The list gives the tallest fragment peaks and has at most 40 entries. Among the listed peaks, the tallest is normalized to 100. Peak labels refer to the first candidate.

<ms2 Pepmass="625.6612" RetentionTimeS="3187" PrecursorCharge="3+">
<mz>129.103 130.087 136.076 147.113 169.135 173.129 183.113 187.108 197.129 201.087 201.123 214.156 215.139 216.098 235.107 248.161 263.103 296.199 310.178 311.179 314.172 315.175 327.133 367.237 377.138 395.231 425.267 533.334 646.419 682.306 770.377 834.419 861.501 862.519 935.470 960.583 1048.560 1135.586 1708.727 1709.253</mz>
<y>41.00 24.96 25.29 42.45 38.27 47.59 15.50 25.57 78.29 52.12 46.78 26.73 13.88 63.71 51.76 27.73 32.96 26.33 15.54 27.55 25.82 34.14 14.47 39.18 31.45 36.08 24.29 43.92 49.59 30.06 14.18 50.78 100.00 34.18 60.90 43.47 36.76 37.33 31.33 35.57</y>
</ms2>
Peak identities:
  147.113 y1+ +K
  533.334 y4+ +SK[Carboxymethyl]I
  646.419 y5+ +L
  861.501 y7+ +SQ
  960.583 y8+ +V
  129.103 y1-H2O+
  130.087 y1-NH3+
  215.139 y3-NH3++
  682.306 b6-H2O+
  214.156 a2+
Best hit: QLEEAESQVSQLSK[Carboxymethyl]IK
Estimated confidence: 0.40
Neutral mass: 1873.962 Da

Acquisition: Organism(s): Drosophila melanogaster. Conditions of this sample: material: flight muscle. enzyme=trypsin. Instrument: Q Exactive HF (fragmentation by HCD).